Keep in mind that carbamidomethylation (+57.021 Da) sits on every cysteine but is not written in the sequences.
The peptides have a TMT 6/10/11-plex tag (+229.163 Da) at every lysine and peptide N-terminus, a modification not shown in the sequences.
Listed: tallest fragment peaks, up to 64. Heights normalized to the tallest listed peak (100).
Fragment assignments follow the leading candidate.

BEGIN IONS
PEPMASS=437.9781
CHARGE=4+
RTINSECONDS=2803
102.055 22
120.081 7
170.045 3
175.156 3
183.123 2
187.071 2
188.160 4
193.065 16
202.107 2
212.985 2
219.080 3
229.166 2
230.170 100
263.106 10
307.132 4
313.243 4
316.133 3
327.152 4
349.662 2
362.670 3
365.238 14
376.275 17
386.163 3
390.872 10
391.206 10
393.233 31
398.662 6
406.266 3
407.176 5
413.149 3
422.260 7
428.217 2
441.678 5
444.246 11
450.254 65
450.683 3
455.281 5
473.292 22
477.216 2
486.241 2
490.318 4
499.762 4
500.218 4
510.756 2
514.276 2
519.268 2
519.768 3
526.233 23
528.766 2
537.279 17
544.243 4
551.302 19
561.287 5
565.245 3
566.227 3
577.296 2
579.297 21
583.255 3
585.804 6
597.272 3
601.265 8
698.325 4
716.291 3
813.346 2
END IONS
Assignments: 376.275 y1 +K, 490.318 y2 +N, 537.279 y7^2+, 585.804 y8^2+ +P, 393.233 b1 +Y, 450.254 b2 +G, 579.297 b3 +E, 473.292 y2-NH3, 499.762 y6-H2O^2+, 528.766 y7-NH3^2+, 577.296 y8-NH3^2+, 561.287 b3-H2O, 365.238 a1, 422.260 a2, 551.302 a3, 187.071 internal GE, 102.055 immonium E, 120.081 immonium F, 230.170 cleaved tag
Matches:
#1 YGEPGEVFINK plus a calcium ion in place of two protons (+37.947 Da), site not determined, 90%
Species: Mus musculus

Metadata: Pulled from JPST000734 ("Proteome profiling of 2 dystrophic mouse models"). Sample organism: Mus musculus. Recorded for this sample: strain: C57BL/6 background; material: tibialis anterior muscle; health: mixed: healthy and Duchenne muscular dystrophy models; multiplexed genotypes: wild type, mdx, mdx52 (3 mice each); fraction: IEF fraction 51. For digestion, trypsin was used. Instrument used: Q Exactive. Fragmentation used: HCD.